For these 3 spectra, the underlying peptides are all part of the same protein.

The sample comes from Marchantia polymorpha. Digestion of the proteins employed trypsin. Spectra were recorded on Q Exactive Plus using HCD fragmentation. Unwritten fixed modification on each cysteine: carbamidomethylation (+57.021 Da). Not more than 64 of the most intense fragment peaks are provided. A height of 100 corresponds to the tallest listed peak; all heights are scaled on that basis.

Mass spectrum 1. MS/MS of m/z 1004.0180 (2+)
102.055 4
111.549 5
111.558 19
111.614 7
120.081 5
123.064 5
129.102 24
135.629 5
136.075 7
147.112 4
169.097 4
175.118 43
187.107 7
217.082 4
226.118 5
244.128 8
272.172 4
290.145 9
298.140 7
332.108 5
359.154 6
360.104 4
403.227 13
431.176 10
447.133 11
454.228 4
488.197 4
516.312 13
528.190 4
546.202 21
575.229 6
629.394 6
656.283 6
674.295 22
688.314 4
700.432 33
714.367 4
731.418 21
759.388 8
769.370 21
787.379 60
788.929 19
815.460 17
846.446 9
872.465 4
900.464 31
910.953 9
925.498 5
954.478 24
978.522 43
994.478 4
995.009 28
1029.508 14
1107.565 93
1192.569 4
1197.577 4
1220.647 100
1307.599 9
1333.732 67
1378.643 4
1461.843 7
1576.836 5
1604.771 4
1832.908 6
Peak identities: 175.118 -> y1; 290.145 -> y2; 403.227 -> y3; 516.312 -> y4; 629.394 -> y5; 700.432 -> y6; 815.460 -> y7; 978.522 -> y8; 1107.565 -> y9; 1220.647 -> y10; 1333.732 -> y11; 731.418 -> y12++; 788.929 -> y13++; 846.446 -> y14++; 954.478 -> y16++; 187.107 -> b2; 431.176 -> b4; 546.202 -> b5; 674.295 -> b6; 787.379 -> b7; 900.464 -> b8; 1029.508 -> b9; 1192.569 -> b10; 1307.599 -> b11; 1378.643 -> b12; 1832.908 -> b16; 169.097 -> b2-H2O; 298.140 -> b3-H2O; 528.190 -> b5-H2O; 656.283 -> b6-H2O; 769.370 -> b7-H2O; 759.388 -> a7; 872.465 -> a8; 995.009 -> p-H2O++; 217.082 -> internal-SE; 244.128 -> internal-DK; 332.108 -> internal-SED; 359.154 -> internal-DDK; 360.104 -> internal-EDD; 447.133 -> internal-SEDD; 488.197 -> internal-EDDK; 102.055 -> imm(E); 136.075 -> imm(Y)
Likeliest peptide: VSEDDKLIEYDALLLDR
ID confidence: very high

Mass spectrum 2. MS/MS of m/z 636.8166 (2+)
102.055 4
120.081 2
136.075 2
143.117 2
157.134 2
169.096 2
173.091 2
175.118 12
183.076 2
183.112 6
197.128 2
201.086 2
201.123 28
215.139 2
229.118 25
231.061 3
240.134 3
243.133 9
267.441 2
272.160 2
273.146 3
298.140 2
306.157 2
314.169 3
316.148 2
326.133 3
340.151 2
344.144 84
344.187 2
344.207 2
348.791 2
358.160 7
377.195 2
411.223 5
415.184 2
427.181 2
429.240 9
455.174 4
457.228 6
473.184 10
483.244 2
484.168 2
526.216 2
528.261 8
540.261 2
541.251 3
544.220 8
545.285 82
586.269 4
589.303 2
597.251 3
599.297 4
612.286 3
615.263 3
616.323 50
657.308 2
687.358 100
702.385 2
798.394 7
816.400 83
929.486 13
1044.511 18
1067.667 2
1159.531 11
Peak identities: 175.118 -> y1; 306.157 -> y2; 377.195 -> y3; 545.285 -> y5; 616.323 -> y6; 687.358 -> y7; 344.187 -> y7++; 816.400 -> y8; 929.486 -> y9; 1044.511 -> y10; 1159.531 -> y11; 229.118 -> b2; 344.144 -> b3; 457.228 -> b4; 586.269 -> b5; 657.308 -> b6; 528.261 -> y5-NH3; 599.297 -> y6-NH3; 798.394 -> y8-H2O; 326.133 -> b3-H2O; 201.123 -> a2; 316.148 -> a3; 169.096 -> internal-AP; 173.091 -> internal-EA-CO; 183.076 -> internal-EA-H2O; 201.086 -> internal-EA; 215.139 -> internal-LE-CO; 231.061 -> internal-DD; 240.134 -> internal-AAP; 243.133 -> internal-LE; 314.169 -> internal-LEA; 340.151 -> internal-DLE-H2O; 358.160 -> internal-DLE; 473.184 -> internal-DDLE; 102.055 -> imm(E)
Likeliest peptide: LDDLEAAPAAMR
ID confidence: very high

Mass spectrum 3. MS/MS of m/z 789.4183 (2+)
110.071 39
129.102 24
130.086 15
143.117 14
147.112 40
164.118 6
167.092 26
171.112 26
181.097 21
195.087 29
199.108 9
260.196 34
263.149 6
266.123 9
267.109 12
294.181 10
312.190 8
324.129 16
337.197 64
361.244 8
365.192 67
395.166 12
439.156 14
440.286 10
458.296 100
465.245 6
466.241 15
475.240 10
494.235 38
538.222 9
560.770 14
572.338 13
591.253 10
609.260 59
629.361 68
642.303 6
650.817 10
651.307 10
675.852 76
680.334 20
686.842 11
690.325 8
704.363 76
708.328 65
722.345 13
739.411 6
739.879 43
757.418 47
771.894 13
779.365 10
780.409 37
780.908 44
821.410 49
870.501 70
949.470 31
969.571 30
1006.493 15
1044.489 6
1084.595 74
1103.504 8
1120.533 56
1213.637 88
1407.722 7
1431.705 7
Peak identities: 147.112 -> y1; 260.196 -> y2; 361.244 -> y3; 458.296 -> y4; 572.338 -> y5; 629.361 -> y6; 757.418 -> y7; 870.501 -> y8; 969.571 -> y9; 1084.595 -> y10; 1213.637 -> y11; 675.852 -> y12++; 1407.722 -> y13; 704.363 -> y13++; 739.879 -> y14++; 171.112 -> b2; 365.192 -> b4; 494.235 -> b5; 609.260 -> b6; 708.328 -> b7; 821.410 -> b8; 949.470 -> b9; 475.240 -> b9++; 1006.493 -> b10; 1120.533 -> b11; 560.770 -> b11++; 1431.705 -> b14; 129.102 -> y1-H2O; 130.086 -> y1-NH3; 440.286 -> y4-H2O; 739.411 -> y7-H2O; 591.253 -> b6-H2O; 690.325 -> b7-H2O; 1103.504 -> b11-NH3; 650.817 -> b13-H2O++; 651.307 -> b13-NH3++; 143.117 -> a2; 337.197 -> a4; 466.241 -> a5; 680.334 -> a7; 780.409 -> p-H2O++; 780.908 -> p-NH3++; 167.092 -> internal-GH-CO; 181.097 -> internal-PT-H2O; 195.087 -> internal-GH; 199.108 -> internal-PT; 266.123 -> internal-AGH; 267.109 -> internal-HE; 294.181 -> internal-PTL-H2O; 312.190 -> internal-PTL; 324.129 -> internal-GHE; 395.166 -> internal-AGHE; 439.156 -> internal-GHED; 110.071 -> imm(H)
Likeliest peptide: VAGHEDVLQGNPTLK
ID confidence: very high

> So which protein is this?
phosphoenolpyruvate carboxylase (AXG93_2442s1010, A0A176VE82).

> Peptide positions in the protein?
VSEDDKLIEYDALLLDR (291-307), LDDLEAAPAAMR (832-843), VAGHEDVLQGNPTLK (1138-1152).

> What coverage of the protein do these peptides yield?
Of 1279 residues, they cover 44 (3%).